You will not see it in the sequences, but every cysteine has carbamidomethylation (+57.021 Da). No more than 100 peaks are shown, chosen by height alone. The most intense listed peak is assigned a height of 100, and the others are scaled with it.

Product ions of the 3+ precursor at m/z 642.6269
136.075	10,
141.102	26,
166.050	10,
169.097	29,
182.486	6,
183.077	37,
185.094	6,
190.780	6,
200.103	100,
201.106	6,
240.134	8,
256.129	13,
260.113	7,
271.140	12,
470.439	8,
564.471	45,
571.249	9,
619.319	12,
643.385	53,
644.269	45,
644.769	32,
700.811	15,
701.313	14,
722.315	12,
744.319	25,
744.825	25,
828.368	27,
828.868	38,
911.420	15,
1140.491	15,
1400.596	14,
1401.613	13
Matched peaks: 619.32 -> y6; 911.42 -> y8 +YE; 1140.49 -> y10 +ND; 1400.60 -> y12 +PY; 700.81 -> y12++; 744.32 -> y13++ +S; 828.37 -> y15++ +PA; 200.10 -> b2 +AQ; 271.14 -> b3 +A; 183.08 -> b2-NH3; 141.10 -> int AP-CO; 169.10 -> int AP; 185.09 -> int SP; 240.13 -> int APA; 256.13 -> int PAS; 136.08 -> Y immonium; 201.11 -> b2 isotope; 701.31 -> y12++ isotope; 744.83 -> y13++ isotope; 828.87 -> y15++ isotope
Candidate sequences:
  AQAPASPYNDYEGRKGDS, probability 90%
Mass error: +1.9 ppm
Share of listed intensity explained: 65%
Backbone bonds with an ion: 7 of 17
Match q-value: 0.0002
Neutral mass: 1924.859 Da

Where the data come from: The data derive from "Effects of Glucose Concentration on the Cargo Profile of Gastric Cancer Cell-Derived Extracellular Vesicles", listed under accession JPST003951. Derived from Mus musculus. Sample details: strain: GAN-KP gastric cancer cells; material: extracellular vesicles from conditioned medium. Proteolytic enzyme: trypsin. The measurements were made on Q Exactive.